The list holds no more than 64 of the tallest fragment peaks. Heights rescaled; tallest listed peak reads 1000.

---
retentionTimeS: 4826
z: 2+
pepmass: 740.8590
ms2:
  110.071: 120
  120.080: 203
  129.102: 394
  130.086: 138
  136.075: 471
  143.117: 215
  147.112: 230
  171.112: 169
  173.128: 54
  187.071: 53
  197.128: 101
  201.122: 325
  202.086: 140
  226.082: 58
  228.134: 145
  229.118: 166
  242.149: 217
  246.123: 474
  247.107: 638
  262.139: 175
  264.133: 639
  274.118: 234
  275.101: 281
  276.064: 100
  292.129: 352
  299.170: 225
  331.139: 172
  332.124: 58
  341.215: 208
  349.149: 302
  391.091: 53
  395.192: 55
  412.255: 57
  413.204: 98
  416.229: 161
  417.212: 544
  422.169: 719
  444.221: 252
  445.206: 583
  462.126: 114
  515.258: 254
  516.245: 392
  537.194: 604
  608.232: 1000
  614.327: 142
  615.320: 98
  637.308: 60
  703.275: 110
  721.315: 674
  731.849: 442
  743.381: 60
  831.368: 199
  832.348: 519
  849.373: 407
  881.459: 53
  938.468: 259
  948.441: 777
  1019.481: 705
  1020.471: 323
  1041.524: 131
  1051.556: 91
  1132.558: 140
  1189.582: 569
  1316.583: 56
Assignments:
147.112 y1
262.139 y2
422.169 y3
537.194 y4
608.232 y5
721.315 y6
849.373 y7
948.441 y8
1019.481 y9
1132.558 y10
1189.582 y11
292.129 b2
349.149 b3
129.102 y1-H2O
130.086 y1-NH3
831.368 y7-H2O
832.348 y7-NH3
274.118 b2-H2O
275.101 b2-NH3
331.139 b3-H2O
332.124 b3-NH3
444.221 b4-H2O
445.206 b4-NH3
515.258 b5-H2O
516.245 b5-NH3
614.327 b6-H2O
1041.524 b10-H2O
1316.583 b12-H2O
264.133 a2
731.849 precursor-H2O++
143.117 internal GL-CO
171.112 internal GL
187.071 internal AD
228.134 internal VQ
242.149 internal QI
276.064 internal DC[Carbamidomethyl]
299.170 internal AVQ
341.215 internal VQI
391.091 internal DC[Carbamidomethyl]D
412.255 internal LAVQ
462.126 internal ADC[Carbamidomethyl]D
136.075 imm(Y)
Proposed sequence: QYGLAVQIADC[Carbamidomethyl]DK 99%
PTMs: carbamidomethylation on C11 | Elemental formula: C63H101N17O22S | Theoretical neutral mass: 1479.7028 Da | Mass error: +0.5 ppm | Explained intensity: 76% | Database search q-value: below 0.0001 | Species: Mytilus edulis

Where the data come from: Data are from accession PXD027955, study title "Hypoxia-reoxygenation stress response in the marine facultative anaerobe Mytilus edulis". The sample originates from Mytilus edulis. Conditions of this sample: material: digestive gland mitochondria; extract: phosphoprotein enrichment; treatment: normoxic control. Proteins were subjected to digestion with trypsin. Note that the instrument was Q Exactive.